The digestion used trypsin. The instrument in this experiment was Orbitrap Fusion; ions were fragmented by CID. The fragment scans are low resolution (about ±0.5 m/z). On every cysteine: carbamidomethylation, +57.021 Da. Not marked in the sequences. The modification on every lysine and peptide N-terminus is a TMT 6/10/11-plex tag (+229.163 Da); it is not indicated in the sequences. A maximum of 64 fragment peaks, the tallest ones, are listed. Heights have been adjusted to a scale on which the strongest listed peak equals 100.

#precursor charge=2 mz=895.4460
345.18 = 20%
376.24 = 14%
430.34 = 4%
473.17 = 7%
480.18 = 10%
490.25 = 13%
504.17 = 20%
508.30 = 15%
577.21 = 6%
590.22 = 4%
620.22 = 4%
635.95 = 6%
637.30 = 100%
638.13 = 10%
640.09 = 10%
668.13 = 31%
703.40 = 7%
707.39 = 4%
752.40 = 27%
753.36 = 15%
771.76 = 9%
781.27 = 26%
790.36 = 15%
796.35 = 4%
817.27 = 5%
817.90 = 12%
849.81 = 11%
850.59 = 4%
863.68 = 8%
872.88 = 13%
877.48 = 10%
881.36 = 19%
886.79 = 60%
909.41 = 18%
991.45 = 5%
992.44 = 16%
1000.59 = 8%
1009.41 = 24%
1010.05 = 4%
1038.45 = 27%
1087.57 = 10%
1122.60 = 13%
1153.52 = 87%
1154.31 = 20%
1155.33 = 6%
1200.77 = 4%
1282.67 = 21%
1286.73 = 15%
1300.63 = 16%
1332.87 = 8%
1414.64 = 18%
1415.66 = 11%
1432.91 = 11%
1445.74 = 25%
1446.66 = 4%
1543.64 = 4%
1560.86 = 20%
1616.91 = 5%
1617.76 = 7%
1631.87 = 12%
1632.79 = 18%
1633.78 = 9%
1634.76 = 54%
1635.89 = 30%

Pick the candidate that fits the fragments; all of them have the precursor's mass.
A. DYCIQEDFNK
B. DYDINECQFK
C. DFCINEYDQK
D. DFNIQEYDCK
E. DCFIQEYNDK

A, sequence DYCIQEDFNK.

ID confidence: secure
Peak annotations: 637.30 y3, 1153.52 b7, 886.79 prec-H2O++, 668.13 b3, 752.40 y4, 1038.45 b6, 781.27 b4, 1445.74 y9, 1009.41 y6, 1282.67 y8, 345.18 b1, 881.36 y5, 1414.64 b9, 909.41 b5, 992.44 y6-NH3, 1300.63 b8, 508.30 b2, 376.24 y1, 490.25 y2 or b2-H2O, 1122.60 y7, 1415.66 b9 M+1, 638.13 y3 M+1, 640.09 a3, 480.18 a2, 473.17 y2-NH3, 991.45 y6-H2O, 620.22 y3-NH3, 1446.66 y9 M+1